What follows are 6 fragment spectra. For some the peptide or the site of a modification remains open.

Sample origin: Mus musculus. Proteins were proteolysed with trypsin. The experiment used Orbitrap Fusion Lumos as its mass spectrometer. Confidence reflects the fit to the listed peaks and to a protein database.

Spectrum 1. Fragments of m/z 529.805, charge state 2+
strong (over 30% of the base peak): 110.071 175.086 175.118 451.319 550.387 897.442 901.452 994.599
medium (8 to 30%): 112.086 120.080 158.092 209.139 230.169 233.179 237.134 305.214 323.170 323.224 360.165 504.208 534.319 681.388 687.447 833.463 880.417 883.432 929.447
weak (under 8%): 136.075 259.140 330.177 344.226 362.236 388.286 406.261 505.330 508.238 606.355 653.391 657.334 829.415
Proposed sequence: none found

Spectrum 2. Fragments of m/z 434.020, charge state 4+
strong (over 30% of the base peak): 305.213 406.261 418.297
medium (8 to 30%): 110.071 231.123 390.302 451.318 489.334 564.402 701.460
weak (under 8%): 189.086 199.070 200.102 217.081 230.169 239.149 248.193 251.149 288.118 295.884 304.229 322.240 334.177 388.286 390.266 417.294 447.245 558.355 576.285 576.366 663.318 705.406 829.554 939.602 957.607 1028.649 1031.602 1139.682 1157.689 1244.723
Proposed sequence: unknown

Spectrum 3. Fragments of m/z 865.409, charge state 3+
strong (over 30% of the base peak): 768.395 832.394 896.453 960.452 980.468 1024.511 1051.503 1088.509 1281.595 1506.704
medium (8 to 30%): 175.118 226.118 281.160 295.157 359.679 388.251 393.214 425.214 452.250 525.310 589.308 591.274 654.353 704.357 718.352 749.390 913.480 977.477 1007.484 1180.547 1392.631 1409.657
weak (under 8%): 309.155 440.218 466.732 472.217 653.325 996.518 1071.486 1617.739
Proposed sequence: no reliable match

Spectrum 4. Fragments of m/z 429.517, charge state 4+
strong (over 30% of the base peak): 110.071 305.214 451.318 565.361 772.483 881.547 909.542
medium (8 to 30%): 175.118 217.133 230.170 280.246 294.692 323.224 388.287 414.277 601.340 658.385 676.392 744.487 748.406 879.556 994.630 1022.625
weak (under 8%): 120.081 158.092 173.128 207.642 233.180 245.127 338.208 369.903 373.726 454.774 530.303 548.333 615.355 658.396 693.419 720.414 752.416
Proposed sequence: unassigned

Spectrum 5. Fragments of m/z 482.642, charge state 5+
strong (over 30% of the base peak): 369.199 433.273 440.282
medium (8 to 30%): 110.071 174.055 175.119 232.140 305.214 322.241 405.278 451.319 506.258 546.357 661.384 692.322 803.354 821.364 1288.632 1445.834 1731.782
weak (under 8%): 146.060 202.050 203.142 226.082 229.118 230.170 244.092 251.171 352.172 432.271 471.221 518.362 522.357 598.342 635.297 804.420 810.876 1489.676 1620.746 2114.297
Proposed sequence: unassigned

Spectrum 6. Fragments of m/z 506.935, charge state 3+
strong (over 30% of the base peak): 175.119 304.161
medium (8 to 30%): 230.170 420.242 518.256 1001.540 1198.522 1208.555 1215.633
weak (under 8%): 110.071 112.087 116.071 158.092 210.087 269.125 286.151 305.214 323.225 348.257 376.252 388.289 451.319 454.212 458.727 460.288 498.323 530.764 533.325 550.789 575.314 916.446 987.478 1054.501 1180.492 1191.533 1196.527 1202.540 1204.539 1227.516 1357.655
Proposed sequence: [+304.2071]-C[+45.9877]K[+304.2071]DVDER
Posterior probability: 65%
Competing matches: anything else (35%)
What each peak is: 175.119 -> y1; 304.161 -> y2; 518.256 -> y4; 454.212 -> b1; 1001.540 -> b3; 1215.633 -> b5; 158.092 -> y1-17; 286.151 -> y2-18; 112.087 -> R-17 immonium; 305.214 -> tag ion